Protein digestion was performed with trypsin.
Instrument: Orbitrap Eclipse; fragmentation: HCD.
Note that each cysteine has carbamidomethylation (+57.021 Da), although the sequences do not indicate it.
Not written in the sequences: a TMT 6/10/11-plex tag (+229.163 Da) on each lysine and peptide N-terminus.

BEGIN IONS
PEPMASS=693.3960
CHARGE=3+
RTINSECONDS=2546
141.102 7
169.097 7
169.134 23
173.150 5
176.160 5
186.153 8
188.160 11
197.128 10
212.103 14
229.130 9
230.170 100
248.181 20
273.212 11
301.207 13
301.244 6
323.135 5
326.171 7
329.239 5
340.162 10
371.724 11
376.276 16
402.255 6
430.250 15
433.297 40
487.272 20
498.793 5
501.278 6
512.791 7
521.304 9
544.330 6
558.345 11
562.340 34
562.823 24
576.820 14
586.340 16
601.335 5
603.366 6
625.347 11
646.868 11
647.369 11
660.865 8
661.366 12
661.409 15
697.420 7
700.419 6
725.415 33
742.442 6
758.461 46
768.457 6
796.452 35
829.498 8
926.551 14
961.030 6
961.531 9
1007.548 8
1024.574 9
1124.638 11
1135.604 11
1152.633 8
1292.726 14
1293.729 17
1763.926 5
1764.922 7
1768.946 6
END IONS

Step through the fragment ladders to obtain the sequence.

At charge 3+, a precursor m/z of 693.3960 gives a neutral mass of 2077.166 Da.

y-ion series, C-terminus onward, starting at 19.018 (water plus a proton):
y1 376.276: +357.258 = K(+229.16)
y2 433.297: +57.021 = G
y3 562.340: +129.043 = E
y4 661.409: +99.069 = V
y5 758.461: +97.052 = P
y6 829.498: +71.037 = A
y7 926.551: +97.053 = P
Subtracting the last y ion from MH+: 1151.62 = an unassigned stretch

Take a proton (1.007) as the start and read the b series from the N-terminus:
b1 301.207: +300.200 = A with the terminal +229.16
b2 430.250: +129.043 = E
b3 487.272: +57.022 = G
b4 586.340: +99.068 = V
b5 742.442: +156.102 = R
b? 1024.574: +282.132 = an unassigned stretch
b? 1152.633: +128.059 = Q

From these steps alone: AEGVR{282.132}QPAPVEGK.

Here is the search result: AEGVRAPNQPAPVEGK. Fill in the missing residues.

- APN: calculated 282.133, observed 282.132
Calculated mass 2077.169 Da; observed 2077.166 Da.

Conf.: 99%
Labelled peaks: y1 at 376.276 | y2 at 433.297 | y3 at 562.340 | y4 at 661.409 | y5 at 758.461 | y6 at 829.498 | y7 at 926.551 | b1 at 301.207 | b2 at 430.250 | b3 at 487.272 | b4 at 586.340 | b5 at 742.442 | b5(2+) at 371.724 | b8 at 1024.574 | b8(2+) at 512.791 | b9 at 1152.633 | b9(2+) at 576.820 | b10(2+) at 625.347 | b11(2+) at 660.865 | y3-H2O at 544.330 | b5-NH3 at 725.415 | b8-NH3 at 1007.548 | b9-NH3 at 1135.604 | a1 at 273.212 | a2 at 402.255 | a4 at 558.345 | a9 at 1124.638 | AP-CO internal at 141.102 | AP internal at 169.097 | PV-CO internal at 169.134 | PV internal at 197.128 | PN internal at 212.103 | PVE internal at 326.171 | PNQ internal at 340.162 | tag ion at 230.170 | b11(2+) isotope at 661.366